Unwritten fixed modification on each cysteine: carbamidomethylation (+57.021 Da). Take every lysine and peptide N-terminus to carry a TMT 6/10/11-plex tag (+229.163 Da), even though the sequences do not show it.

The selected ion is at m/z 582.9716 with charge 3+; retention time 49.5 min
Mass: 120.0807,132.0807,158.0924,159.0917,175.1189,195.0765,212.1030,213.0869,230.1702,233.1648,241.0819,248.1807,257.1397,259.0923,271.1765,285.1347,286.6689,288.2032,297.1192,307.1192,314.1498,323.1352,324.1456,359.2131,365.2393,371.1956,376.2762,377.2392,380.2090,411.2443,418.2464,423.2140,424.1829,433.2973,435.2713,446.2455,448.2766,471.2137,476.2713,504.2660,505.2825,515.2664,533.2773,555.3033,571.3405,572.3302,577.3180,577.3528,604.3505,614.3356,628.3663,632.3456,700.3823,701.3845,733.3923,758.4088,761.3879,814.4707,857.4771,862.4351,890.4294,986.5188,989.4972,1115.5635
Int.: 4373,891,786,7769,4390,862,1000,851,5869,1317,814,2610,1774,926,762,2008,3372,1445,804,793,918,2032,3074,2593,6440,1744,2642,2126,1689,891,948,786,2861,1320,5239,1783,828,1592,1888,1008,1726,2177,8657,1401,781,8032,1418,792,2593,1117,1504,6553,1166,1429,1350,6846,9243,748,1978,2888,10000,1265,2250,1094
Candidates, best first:
1. ESSVEEVWHFLR (near certain)
Modifications: only the fixed ones; Chemical formula: C77[13C]4H120N19[15N]O23; Calculated mass: 1745.8940 Da; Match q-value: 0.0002; Source protein: inorganic diphosphatase (Ppa2, D4A830); Location: 317-328; Species: Rattus norvegicus; Stretches of unproven order: none
Peak annotations:
120.0807 → F immonium
158.0924 → y1-NH3
159.0917 → W immonium
175.1189 → y1
230.1702 → whole tag
241.0819 → int. EE-H2O
257.1397 → int. HF-CO
259.0923 → int. EE
271.1765 → y2-NH3
285.1347 → int. HF
286.6689 → y4²⁺
288.2032 → y2
324.1456 → int. WH
359.2131 → b1
371.1956 → y5-NH3²⁺
418.2464 → a2
423.2140 → int. VWH
435.2713 → y3
446.2455 → b2
471.2137 → int. WHF
505.2825 → a3
515.2664 → b3-H2O
533.2773 → b3
555.3033 → y4-NH3
572.3302 → y4
604.3505 → a4
614.3356 → b4-H2O
632.3456 → b4
733.3923 → a5
758.4088 → y5
761.3879 → b5
857.4771 → y6
862.4351 → a6
890.4294 → b6
986.5188 → y7
989.4972 → b7
1115.5635 → y8

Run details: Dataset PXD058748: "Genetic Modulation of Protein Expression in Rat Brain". Derived from Rattus norvegicus. The protein sample was treated with trypsin for digestion. Data were collected with HCD fragmentation on Orbitrap Fusion.